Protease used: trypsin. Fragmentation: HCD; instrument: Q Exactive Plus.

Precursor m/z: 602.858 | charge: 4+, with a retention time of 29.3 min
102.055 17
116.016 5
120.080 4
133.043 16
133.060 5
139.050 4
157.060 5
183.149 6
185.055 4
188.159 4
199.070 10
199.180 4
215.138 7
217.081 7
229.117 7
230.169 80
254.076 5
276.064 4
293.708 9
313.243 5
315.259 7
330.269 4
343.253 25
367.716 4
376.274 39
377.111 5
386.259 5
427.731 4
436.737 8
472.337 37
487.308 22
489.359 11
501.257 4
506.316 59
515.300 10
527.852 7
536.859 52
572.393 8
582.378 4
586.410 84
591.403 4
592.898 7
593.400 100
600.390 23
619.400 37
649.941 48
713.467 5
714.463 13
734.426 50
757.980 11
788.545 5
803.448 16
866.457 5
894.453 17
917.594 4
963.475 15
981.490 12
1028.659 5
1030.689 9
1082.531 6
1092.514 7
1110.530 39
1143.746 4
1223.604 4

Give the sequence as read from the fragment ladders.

Neutral mass 2407.403 Da (precursor m/z 602.858, 4+).

y ladder, read from the C-terminal end, beginning with water plus a proton (19.018):
y1 376.274: +357.256 = K(+229.16)
y2 489.359: +113.085 = L/I
y3 586.410: +97.051 = P
From the final y ion to the full peptide (MH+): 1822.00 = residues left unassigned

Beginning at a proton (1.007), read the b ions from the N-terminus:
b1 343.253: +342.246 = L/I with the terminal +229.16
b2 506.316: +163.063 = Y
b3 619.400: +113.084 = L/I
b4 734.426: +115.026 = D
b5 894.453: +160.027 = C(+57.02)
b6 981.490: +87.037 = S
b7 1110.530: +129.040 = E
b8 1223.604: +113.074 = L/I

Between the cleavages of b 1223.604 and y 586.410, by the precursor mass: 599.40 = residues left unassigned

From these steps alone: (tmt)-LYLDC(cam)SEL<gap 599.40>PLK(tmt). Mass does not tell L from I, so L stands for either.

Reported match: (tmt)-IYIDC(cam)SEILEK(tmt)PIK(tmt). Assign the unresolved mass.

LEK(tmt) weighs 599.385, for the gap of 599.40.
Whole peptide: calculated 2407.401 Da, measured 2407.403.

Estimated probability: 0.99
Identified fragments:
y1: 376.27
y2: 489.36
y3: 586.41
y3++: 293.71
y4++: 472.34
y5++: 536.86
y6++: 593.40
y7++: 649.94
y8++: 714.46
y9++: 757.98
b1: 343.25
b2: 506.32
b3: 619.40
b4: 734.43
b5: 894.45
b6: 981.49
b7: 1110.53
b8: 1223.60
y5-H2O++: 527.85
b6-H2O: 963.48
b7-H2O: 1092.51
a1: 315.26
a3: 591.40
a5: 866.46
a7: 1082.53
internal SE-H2O: 199.07
internal SE: 217.08
internal ID: 229.12
internal DC(cam): 276.06
internal C(cam)SE: 377.11
internal EK(tmt): 487.31
internal LEK(tmt)-H2O: 582.38
internal LEK(tmt): 600.39
Imm-E: 102.06
Imm-C(cam): 133.04
whole tag: 230.17